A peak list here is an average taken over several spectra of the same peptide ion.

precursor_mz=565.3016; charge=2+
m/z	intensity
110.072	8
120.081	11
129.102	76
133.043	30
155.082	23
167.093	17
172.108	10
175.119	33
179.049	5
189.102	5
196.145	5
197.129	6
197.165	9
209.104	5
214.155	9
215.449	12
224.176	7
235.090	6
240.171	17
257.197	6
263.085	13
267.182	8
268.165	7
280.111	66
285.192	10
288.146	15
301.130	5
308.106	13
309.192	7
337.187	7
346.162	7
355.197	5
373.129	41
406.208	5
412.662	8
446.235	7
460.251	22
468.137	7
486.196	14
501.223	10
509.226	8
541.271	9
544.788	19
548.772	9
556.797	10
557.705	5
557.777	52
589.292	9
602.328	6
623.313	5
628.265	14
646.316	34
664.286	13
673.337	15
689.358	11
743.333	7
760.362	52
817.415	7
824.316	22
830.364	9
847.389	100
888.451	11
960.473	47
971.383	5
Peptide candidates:
* QLAQSGVSPSR, probability 0.90
Modifications: none; Chemical formula: C46H80N16O17; Calculated mass: 1128.5887 Da; Bonds covered: 6 of 10; Order not fixed by the main ion series: Q1-L2, G6-V7, S8-S10
Assigned peaks: 175.119 (y1), 214.155 (a2), 285.192 (a3), 446.235 (y4), 602.328 (y6), 689.358 (y7), 817.415 (y8), 888.451 (y9)

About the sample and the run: Material from Escherichia coli was analysed. MS/MS fragmentation: HCD.